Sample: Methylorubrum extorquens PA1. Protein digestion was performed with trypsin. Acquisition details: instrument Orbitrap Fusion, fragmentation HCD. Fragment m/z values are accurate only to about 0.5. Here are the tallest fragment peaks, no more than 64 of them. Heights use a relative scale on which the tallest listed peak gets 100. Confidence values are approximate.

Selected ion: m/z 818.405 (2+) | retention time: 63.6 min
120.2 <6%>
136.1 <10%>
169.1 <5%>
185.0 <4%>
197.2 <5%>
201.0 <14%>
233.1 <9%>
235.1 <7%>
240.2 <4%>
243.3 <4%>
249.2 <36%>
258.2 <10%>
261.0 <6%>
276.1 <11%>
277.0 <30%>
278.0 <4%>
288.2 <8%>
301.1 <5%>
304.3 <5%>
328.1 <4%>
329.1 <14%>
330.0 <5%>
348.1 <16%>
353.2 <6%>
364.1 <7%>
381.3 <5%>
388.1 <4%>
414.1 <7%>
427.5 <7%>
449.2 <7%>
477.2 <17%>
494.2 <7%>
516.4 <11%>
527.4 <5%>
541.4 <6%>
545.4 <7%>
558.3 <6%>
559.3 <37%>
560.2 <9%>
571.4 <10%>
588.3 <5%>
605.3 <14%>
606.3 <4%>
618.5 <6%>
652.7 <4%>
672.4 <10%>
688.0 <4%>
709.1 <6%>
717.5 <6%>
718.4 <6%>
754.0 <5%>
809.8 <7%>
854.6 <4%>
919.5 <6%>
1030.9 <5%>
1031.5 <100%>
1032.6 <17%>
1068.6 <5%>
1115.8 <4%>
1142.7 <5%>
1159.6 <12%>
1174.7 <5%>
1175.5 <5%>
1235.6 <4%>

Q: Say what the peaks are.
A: 276.1 y2 +TR; 559.3 y5 +GPE; 672.4 y6 +L; 1031.5 y9 +PDF; 516.4 y9++; 1159.6 y10 +Q; 277.0 b2 +LY; 348.1 b3 +A; 477.2 b4 +E; 605.3 b5 +Q; 258.2 y2-H2O; 388.1 y3-NH3; 1142.7 y10-NH3; 571.4 y10-H2O++; 588.3 b5-NH3; 249.2 a2; 449.2 a4; 120.2 imm F; 136.1 imm Y; 560.2 y5 isotope; 606.3 b5 isotope; 1032.6 y9 isotope

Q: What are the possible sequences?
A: LYAEQPDFLGPETR
Match confidence: secure, 99%

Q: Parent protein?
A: Methionine--tRNA ligase (metG, A0AAX3WCV8), residues 184 to 197.